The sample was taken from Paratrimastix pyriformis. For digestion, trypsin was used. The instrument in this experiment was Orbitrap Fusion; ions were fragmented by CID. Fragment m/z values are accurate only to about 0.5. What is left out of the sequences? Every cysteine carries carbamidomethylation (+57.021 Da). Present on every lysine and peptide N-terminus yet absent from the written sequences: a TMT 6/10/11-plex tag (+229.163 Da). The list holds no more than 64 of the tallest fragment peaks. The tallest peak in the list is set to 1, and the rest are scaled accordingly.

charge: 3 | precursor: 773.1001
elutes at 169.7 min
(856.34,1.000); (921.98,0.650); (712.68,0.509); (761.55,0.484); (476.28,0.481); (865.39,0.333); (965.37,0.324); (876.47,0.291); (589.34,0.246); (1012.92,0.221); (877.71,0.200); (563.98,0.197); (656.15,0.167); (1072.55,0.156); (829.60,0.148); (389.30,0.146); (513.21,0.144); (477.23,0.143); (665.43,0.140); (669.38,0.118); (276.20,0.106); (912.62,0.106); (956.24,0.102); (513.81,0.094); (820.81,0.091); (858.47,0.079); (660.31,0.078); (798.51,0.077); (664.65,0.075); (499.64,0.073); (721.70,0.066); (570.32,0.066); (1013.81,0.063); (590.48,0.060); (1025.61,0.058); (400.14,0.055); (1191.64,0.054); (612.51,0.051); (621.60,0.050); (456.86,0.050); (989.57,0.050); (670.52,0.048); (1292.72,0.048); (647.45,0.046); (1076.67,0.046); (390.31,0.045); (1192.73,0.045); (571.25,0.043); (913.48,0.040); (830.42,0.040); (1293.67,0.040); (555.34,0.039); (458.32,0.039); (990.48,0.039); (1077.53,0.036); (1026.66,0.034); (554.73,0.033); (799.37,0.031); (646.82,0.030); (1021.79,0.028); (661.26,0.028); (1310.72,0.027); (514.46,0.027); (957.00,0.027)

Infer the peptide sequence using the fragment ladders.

Precursor (3+) at m/z 773.1001: neutral mass 2316.278 Da.

y-ion series, C-terminus onward, starting at 19.018 (water plus a proton):
y2 276.20: +257.18 = maybe A + W, or C(+57.02) + P, or E + Q, or R + T; order not shown
y3 389.30: +113.10 = L/I
y4 476.28: +86.98 = S
y5 589.34: +113.06 = L/I
y6 660.31: +70.97 = A
y7 761.55: +101.24 = T
y8 876.47: +114.92 = D
y9 989.57: +113.10 = L/I
y10 1076.67: +87.10 = S
y11 1191.64: +114.97 = D
y12 1292.72: +101.08 = T
MH+ exceeds the last y ion by 1024.57, corresponding to residues not identified by this step

Beginning at a proton (1.007), read the b ions from the N-terminus:
b? 570.32: +569.31 = residues not identified by this step
b? 669.38: +99.06 = V
b? 798.51: +129.13 = E
b? 1025.61: +227.10 = maybe A + R, or L/I + N, or Q + V; order not shown

Sequence with mass gaps: (569.31 Da)VE(227.10 Da)TDSLDTALSL(257.18 Da). Read L as L or I.

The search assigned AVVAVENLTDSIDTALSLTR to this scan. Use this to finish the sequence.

The gap of 569.31 is (tmt)-AVVA, calculated 569.374.
The gap of 227.10 is NL, calculated 227.127.
The gap of 257.18 is TR, calculated 257.149.
Peptide mass: 2316.274 Da (calculated).

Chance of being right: 0.99
Marked peaks:
276.20 → y2
389.30 → y3
390.31 → y3 M+1
458.32 → y4-18
476.28 → y4
477.23 → y4 M+1
563.98 → b9^2
570.32 → b4
589.34 → y5
590.48 → y5 M+1
621.60 → b10^2
646.82 → y12^2
656.15 → b11-18^2
660.31 → y6
661.26 → y6 M+1
669.38 → b5
670.52 → b5 M+1
712.68 → b12-18^2
761.55 → y7
798.51 → b6
799.37 → b6 M+1
829.60 → b14^2
856.34 → b15-18^2
858.47 → y8-18
865.39 → b15^2
876.47 → y8
912.62 → b7 or b16-18^2
921.98 → b16^2
956.24 → b17-18^2
965.37 → b17^2
989.57 → y9
990.48 → y9 M+1
1021.79 → b18^2
1025.61 → b8
1026.66 → b8 M+1
1072.55 → b19^2
1076.67 → y10
1077.53 → y10 M+1
1191.64 → y11
1192.73 → y11 M+1
1292.72 → y12
1293.67 → y12 M+1
1310.72 → b11-18